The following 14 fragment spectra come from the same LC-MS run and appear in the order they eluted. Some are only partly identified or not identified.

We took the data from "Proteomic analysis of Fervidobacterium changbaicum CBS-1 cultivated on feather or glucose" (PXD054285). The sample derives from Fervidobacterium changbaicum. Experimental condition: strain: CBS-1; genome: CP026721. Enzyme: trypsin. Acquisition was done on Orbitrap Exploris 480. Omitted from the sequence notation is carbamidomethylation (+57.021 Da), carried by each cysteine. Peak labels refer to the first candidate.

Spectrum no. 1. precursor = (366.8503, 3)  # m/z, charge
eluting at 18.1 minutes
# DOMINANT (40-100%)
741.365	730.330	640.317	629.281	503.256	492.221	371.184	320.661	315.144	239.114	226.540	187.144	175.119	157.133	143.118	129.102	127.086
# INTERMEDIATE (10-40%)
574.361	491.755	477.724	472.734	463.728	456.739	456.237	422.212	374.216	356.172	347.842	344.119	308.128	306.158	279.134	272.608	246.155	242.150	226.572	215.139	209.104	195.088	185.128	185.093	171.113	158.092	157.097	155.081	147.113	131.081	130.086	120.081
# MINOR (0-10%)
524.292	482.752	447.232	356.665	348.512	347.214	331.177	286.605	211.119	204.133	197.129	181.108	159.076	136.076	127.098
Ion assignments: y1+ 175.12, y2+ 306.16, y4+ 492.22, y5+ 629.28, y5++ 315.14, y6+ 730.33, y7++ 422.21, y8++ 472.73, y9+++ 347.84, b2+ 155.08, y1-NH3+ 158.09, y6-H2O++ 356.67, y8-H2O++ 463.73, a2+ 127.09
Peptide: GPTLTHGEMR
Est. probability: 99%

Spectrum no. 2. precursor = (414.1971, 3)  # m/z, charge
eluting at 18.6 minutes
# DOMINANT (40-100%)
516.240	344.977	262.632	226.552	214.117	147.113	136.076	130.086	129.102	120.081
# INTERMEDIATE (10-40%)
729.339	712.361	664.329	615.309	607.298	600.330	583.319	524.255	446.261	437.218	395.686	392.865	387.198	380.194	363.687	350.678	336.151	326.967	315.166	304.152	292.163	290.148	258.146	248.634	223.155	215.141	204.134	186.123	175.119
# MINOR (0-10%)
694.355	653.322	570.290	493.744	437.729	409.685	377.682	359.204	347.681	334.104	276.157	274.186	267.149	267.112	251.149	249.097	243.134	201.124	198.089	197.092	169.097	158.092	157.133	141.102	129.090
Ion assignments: y1+ 147.11, y2+ 276.16, y4+ 570.29, b3+ 387.20, b4+ 524.26, b4++ 262.63, b5++ 336.15, b6++ 409.69, y1-H2O+ 129.10, y1-NH3+ 130.09, y2-H2O+ 258.15, b5-CH4SO+ 607.30, a3+ 359.20, precursor-CH4SO+++ 392.87, F immonium 120.08
Peptide: RTEHM(+15.99)FFEK
Est. probability: 99%

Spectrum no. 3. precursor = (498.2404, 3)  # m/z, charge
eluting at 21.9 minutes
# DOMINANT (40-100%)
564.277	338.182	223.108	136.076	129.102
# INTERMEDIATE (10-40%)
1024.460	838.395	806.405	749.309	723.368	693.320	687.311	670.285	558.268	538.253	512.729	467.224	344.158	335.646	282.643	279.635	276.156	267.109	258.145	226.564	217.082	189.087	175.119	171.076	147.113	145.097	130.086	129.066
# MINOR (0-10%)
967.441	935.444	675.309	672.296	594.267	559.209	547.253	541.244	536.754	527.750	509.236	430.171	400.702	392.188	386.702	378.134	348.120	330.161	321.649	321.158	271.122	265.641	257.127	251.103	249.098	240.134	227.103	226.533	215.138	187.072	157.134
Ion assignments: y1+ 175.12, y2+ 338.18, y3+ 467.22, y4+ 564.28, y4++ 282.64, y5+ 693.32, y6+ 806.41, y7+ 935.44, y8++ 536.75, b4+ 558.27, b4++ 279.64, b5+ 687.31, b5++ 344.16, b6++ 400.70, y2-NH3+ 321.16, y4-NH3+ 547.25, y5-H2O+ 675.31, y8-H2O++ 527.75, b4-NH3+ 541.24, b4-NH3++ 271.12, b5-NH3+ 670.29, b5-NH3++ 335.65, b6-NH3++ 392.19, int(EP) 227.10, int(EH-H2O) 249.10, int(EH) 267.11, int(YEH) 430.17, int(EHEL) 509.24, Y immonium 136.08
Peptide: KYEHELEPEYR
Est. probability: 98%

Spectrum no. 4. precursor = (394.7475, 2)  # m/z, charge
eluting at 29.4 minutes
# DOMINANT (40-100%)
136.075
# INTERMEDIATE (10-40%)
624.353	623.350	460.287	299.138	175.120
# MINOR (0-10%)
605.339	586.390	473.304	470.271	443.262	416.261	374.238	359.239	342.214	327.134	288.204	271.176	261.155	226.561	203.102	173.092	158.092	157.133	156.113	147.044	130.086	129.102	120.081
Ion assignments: y2+ 261.16, y3+ 374.24, y4+ 473.30, y5+ 586.39, b2+ 203.10, y1-H2O+ 129.10, y1-NH3+ 130.09
Peptide: TTLVLNK
Est. probability: 75%

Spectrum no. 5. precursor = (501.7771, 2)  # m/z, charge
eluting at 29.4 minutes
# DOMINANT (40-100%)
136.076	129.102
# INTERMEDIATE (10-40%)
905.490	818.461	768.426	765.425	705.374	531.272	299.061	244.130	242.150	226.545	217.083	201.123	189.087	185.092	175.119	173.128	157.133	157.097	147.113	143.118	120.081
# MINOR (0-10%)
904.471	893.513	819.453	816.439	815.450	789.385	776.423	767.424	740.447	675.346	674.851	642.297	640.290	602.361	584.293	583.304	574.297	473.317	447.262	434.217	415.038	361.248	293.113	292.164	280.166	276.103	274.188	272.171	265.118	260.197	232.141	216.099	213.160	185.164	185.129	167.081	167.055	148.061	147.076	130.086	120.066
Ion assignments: y1+ 147.11, y2+ 260.20, y3+ 361.25, y6+ 705.37, y7+ 818.46, y8+ 905.49, b2+ 185.09, y1-H2O+ 129.10, y1-NH3+ 130.09, b2-H2O+ 167.08, b3-H2O+ 280.17, a2+ 157.10
Peptide: PSISQETLK
Est. probability: 99%

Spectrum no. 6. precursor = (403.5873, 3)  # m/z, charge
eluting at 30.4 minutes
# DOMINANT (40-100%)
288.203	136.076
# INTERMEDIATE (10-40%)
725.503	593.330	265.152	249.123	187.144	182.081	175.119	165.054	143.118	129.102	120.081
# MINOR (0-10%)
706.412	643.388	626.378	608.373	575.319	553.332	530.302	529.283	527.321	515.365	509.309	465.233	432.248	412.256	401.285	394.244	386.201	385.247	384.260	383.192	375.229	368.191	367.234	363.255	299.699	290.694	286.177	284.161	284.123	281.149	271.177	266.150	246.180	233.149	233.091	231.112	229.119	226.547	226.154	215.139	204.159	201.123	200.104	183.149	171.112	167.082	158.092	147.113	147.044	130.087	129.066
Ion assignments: y1+ 175.12, y4+ 515.37, y6+ 725.50, y6++ 363.26, b2+ 171.11, y1-NH3+ 158.09, b11-NH3++ 509.31, a2+ 143.12
Peptide: VAAGANPILVKR
Est. probability: 40%

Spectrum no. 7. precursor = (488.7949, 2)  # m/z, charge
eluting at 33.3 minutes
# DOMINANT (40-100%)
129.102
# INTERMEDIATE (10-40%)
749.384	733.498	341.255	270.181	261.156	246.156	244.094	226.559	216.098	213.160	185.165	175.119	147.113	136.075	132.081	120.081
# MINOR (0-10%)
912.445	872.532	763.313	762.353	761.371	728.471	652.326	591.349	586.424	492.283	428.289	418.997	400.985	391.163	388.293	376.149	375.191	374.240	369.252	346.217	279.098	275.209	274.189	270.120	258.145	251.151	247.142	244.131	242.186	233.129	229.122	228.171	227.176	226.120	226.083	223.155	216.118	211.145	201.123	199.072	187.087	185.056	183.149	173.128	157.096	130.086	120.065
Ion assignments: y1+ 147.11, y2+ 275.21, y3+ 388.29, y5+ 586.42, y6+ 733.50, b2+ 244.09, b3+ 391.16, y1-H2O+ 129.10, y1-NH3+ 130.09, b2-H2O+ 226.08, a2+ 216.10, F immonium 120.08
Peptide: NEFVVLKK
Est. probability: 65%

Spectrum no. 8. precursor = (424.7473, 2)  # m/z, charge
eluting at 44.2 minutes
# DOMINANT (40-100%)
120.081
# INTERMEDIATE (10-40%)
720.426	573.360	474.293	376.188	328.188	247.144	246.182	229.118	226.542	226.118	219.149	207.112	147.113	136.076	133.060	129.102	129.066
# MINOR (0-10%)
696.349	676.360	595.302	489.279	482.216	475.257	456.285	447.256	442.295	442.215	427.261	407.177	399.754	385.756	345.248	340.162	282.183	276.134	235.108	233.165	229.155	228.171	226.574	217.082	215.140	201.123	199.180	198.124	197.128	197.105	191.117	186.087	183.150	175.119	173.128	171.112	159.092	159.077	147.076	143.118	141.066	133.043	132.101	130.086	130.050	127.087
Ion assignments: y1+ 147.11, y2+ 246.18, y3+ 345.25, y4+ 474.29, y5+ 573.36, y6+ 720.43, b2+ 129.07, b3+ 276.13, y1-H2O+ 129.10, y1-NH3+ 130.09, y2-H2O+ 228.17, y2-NH3+ 229.16, y4-H2O+ 456.29, int(VQ(+0.98)-CO) 201.12, int(FV-CO) 219.15, int(VQ(+0.98)) 229.12, int(FV) 247.14, int(VQ(+0.98)V) 328.19, int(FVQ(+0.98)) 376.19, int(FVQ(+0.98)V) 475.26, F immonium 120.08
Peptide: GAFVQ(+0.98)VVK
Est. probability: 99%

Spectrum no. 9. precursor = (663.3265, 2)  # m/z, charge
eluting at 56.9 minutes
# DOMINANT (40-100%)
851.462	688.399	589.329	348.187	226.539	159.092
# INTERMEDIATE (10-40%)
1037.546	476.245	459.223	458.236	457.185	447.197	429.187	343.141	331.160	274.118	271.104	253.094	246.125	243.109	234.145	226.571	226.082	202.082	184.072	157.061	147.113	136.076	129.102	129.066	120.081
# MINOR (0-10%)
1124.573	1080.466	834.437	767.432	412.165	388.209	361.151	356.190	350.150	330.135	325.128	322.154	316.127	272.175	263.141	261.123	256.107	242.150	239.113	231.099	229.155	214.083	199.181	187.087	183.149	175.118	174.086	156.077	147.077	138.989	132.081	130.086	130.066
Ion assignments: y1+ 147.11, y2+ 234.15, y3+ 348.19, y4+ 476.25, y5+ 589.33, y6+ 688.40, y7+ 851.46, y8+ 1037.55, y9+ 1124.57, b3+ 202.08, y1-H2O+ 129.10, y1-NH3+ 130.09, y3-NH3+ 331.16, y4-H2O+ 458.24, y4-NH3+ 459.22, y7-NH3+ 834.44, b3-H2O+ 184.07, b4-H2O+ 271.10, b5-H2O+ 457.19, a3+ 174.09, int(LQ) 242.15, int(QN) 243.11, int(SW-CO) 246.13, int(SW-H2O) 256.11, int(YV) 263.14, int(SW) 274.12, int(WY-CO) 322.15, int(SSW-H2O) 343.14, int(WY) 350.15, int(LQN) 356.19, int(SSW) 361.15, Y immonium 136.08, W immonium 159.09
Peptide: GGSSWYVLQNSK
Est. probability: 99%

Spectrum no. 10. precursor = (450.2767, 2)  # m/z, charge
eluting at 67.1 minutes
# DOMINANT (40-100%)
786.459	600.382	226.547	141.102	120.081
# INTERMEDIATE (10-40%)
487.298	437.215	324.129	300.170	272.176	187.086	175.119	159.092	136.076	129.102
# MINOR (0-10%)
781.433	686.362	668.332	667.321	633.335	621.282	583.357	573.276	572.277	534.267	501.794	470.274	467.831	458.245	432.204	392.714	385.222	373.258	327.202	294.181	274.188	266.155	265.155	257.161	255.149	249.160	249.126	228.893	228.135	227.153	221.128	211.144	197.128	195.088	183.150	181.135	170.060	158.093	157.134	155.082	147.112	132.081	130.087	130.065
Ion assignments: y1+ 175.12, y2+ 274.19, y3+ 373.26, y4+ 487.30, y5+ 600.38, y6+ 786.46, b2+ 300.17, y1-NH3+ 158.09, y2-NH3+ 257.16, y4-NH3+ 470.27, y5-NH3+ 583.36, y6-NH3++ 385.22, a2+ 272.18, int(LNV) 327.20, W immonium 159.09
Peptide: IWLNVVR
Est. probability: 99%

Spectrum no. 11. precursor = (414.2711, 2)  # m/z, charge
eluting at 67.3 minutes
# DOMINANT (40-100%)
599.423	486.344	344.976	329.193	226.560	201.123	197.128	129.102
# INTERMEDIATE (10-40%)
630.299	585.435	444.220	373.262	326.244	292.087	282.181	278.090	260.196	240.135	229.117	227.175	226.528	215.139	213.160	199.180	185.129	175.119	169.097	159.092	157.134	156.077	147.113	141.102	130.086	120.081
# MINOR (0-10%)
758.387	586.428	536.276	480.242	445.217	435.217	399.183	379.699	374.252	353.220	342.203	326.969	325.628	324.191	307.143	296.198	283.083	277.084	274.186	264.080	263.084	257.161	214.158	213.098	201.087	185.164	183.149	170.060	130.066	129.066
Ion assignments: y1+ 175.12, y2+ 274.19, y3+ 373.26, y4+ 486.34, y5+ 599.42, b2+ 229.12, b3+ 342.20, y2-NH3+ 257.16, b3-H2O+ 324.19, a2+ 201.12, int(ILV) 326.24
Peptide: DIILVVR
Est. probability: 95%

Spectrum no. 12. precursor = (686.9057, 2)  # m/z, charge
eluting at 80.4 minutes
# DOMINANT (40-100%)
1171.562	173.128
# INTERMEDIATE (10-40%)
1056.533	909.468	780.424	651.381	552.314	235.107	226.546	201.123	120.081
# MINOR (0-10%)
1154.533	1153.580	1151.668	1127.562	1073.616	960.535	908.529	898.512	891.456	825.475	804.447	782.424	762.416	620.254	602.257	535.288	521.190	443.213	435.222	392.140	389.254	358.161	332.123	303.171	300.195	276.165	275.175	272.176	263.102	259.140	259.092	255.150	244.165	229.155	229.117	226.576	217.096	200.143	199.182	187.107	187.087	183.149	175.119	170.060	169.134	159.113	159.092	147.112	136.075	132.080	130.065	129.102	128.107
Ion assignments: y1+ 147.11, y7+ 804.45, y9+ 960.54, y10+ 1073.62, b2+ 187.11, b3+ 300.20, y1-H2O+ 129.10, a2+ 159.11
Peptide: SVILGVSSLEQLK
Est. probability: 45%

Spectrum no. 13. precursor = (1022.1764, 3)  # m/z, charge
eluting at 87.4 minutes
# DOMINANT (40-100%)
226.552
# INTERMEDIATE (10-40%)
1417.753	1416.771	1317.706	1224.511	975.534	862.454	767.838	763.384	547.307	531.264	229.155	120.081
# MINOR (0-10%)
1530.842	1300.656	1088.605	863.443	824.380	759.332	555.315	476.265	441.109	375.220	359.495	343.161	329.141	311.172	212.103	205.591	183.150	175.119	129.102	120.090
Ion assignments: y3+ 375.22, y4+ 476.27, y5+ 547.31, y7+ 763.38, y8+ 862.45, y9+ 975.53, y10+ 1088.61, y12+ 1317.71, y13+ 1416.77, b11+ 1224.51, b14++ 767.84, b15++ 824.38, y1-H2O+ 129.10, y12-NH3+ 1300.66, b14-NH3++ 759.33, int(PN) 212.10, int(PNV) 311.17, int(VEN) 343.16, F immonium 120.08
Peptide: GTFCVENCGKAPNVLVNDIIVSEATVEK selected as M+1
Est. probability: 90%

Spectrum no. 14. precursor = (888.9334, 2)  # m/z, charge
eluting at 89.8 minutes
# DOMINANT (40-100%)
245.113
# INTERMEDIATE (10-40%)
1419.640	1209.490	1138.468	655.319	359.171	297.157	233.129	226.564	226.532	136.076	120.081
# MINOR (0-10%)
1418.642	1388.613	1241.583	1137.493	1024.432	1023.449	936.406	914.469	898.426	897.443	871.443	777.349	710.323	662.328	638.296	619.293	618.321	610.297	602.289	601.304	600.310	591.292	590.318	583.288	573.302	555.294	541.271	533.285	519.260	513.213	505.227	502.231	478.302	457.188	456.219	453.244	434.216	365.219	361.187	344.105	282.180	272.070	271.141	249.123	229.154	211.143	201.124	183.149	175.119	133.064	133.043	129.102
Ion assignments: y2+ 245.11, y4+ 505.23, b2+ 249.12, b5+ 519.26, b6+ 618.32, b9+ 914.47, y11-NH3+ 1241.58, b5-NH3+ 502.23, b6-H2O+ 600.31, b9-NH3+ 897.44, int(VGN) 271.14, int(PAQ) 297.16, int(PFN) 359.17, int(PFNP) 456.22, int(PAQPF) 541.27, int(PAQPFN) 655.32, F immonium 120.08, Y immonium 136.08
Peptide: FTVGNVPAQPFNPYPE
Est. probability: 90%